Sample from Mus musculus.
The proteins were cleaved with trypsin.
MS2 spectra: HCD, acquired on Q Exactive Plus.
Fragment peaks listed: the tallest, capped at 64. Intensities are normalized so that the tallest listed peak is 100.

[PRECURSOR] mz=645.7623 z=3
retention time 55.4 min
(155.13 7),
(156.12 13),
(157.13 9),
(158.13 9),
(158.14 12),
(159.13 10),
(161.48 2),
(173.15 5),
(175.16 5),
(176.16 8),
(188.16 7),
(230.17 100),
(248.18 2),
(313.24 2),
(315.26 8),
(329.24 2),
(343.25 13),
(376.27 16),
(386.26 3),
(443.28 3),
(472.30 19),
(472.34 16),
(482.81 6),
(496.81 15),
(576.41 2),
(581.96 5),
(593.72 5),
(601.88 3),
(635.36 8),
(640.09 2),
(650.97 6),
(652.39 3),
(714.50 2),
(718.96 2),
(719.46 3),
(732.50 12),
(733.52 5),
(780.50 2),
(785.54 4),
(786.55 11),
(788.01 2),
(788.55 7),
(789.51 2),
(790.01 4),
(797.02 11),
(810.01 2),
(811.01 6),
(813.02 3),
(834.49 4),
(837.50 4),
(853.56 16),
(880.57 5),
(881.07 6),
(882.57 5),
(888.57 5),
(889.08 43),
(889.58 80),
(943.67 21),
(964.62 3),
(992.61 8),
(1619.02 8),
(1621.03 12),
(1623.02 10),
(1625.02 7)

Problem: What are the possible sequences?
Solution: [TMT6plex]-LEYK[TMT6plex]PIK[TMT6plex]K[TMT6plex]
Est. probability: 99%
Alternatives: none in contention

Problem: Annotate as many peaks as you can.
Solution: intact tag = 230.17 | a(1) = 315.26 | b(1) = 343.25 | y(1) = 376.27 | b(2) = 472.30 | y(4) 2+ = 472.34 | b(4) 2+ = 496.81 | b(6) 2+ = 601.88 | b(3) = 635.36 | y(5) 2+ = 650.97 | y(6) 2+ = 732.50 | y(2) = 733.52 | b(7) 2+ = 780.50 | y(7)-H2O 2+ = 788.01 | y(7) 2+ = 797.02 | y(4) = 943.67 | a(4) = 964.62 | b(4) = 992.61

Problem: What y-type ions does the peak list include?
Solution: y1, y2, y4, y5, y6 and y7.

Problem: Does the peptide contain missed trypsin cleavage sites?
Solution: 1 skipped, after K7.